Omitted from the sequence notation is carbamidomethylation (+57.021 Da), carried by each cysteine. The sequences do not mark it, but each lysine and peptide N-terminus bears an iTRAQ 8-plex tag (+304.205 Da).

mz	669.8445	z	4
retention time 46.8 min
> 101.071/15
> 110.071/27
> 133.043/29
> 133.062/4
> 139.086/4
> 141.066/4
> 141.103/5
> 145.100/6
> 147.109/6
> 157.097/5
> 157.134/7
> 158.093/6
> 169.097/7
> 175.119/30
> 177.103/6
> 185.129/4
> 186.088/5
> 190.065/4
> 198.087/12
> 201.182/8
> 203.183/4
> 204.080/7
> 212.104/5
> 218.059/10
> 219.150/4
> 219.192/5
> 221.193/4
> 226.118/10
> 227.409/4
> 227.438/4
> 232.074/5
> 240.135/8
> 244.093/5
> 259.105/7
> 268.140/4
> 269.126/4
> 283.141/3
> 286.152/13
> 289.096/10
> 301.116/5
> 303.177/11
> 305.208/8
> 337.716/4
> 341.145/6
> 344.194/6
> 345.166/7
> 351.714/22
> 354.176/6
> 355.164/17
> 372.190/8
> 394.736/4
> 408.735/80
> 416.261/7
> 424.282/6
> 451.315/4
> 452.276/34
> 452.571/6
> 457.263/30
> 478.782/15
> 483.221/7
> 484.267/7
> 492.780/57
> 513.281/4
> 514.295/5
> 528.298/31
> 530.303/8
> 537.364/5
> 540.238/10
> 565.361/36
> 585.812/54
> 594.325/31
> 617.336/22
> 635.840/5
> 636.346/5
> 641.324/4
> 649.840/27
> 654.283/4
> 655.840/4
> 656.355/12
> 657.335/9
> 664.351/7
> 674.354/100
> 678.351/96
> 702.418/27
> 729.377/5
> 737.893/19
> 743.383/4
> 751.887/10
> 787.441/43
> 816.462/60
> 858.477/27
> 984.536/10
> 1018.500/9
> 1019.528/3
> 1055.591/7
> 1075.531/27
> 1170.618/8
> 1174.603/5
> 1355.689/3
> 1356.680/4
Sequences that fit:
  FLHNPAADQGFVGCALGSNIQR: 99%
Mods: only the fixed ones | Error: -2.1 ppm | Share of listed intensity explained: 79% | Bond coverage: 21 of 21
Annotation:
- 674.35: y_6
- 678.35: b_10^2
- 408.74: b_4^2
- 816.46: b_4
- 492.78: b_6^2
- 585.81: b_8^2
- 787.44: y_7
- 565.36: b_2
- 452.28: b_1
- 528.30: b_7^2
- 457.26: b_5^2
- 175.12: y_1
- 133.04: imm(C(cam))
- 858.48: y_8
- 702.42: b_3
- 649.84: b_9^2
- 110.07: imm(H)
- 1075.53: y_10
- 617.34: y_5
- 351.71: b_3^2
- 101.07: imm(Q)
- 286.15: y_2-NH3
- 303.18: y_2
- 540.24: int. PAADQG
- 218.06: int. GC
- 751.89: b_11^2
- 289.10: int. GCA
- 1018.50: y_9
- 657.34: y_6-NH3
- 1170.62: b_8
- 240.14: int. PAA
- 530.30: y_4
- 416.26: y_3
- 204.08: int. CA-CO
- 169.10: int. PA
- 259.11: int. GSN
- 157.13: int. AL-CO
- 1055.59: b_7
- 484.27: b_6-NH3^2
- 483.22: int. PAADQ
- 424.28: a_1
- 354.18: int. NPAA
- 158.09: y_1-NH3
- 537.36: a_2
- 232.07: int. CA
- 212.10: int. NP
- 186.09: int. QG
- 141.10: int. PA-CO
- 244.09: int. DQ
- 1174.60: y_11
- 301.12: int. DQG
- 157.10: int. VG
- 641.32: b_9-NH3^2
- 185.13: int. AL
- 190.07: int. GC-CO
- 513.28: y_4-NH3
- 1355.69: b_10
- 283.14: int. NPA

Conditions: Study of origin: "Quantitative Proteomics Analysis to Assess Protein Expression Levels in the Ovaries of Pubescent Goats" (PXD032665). The sample under study is from Capra hircus. Conditions of this sample: strain: Anhui white goat; material: ovary; itraq mix: prepubertal and pubertal ovaries. Digestion: trypsin. Instrument = Q Exactive HF.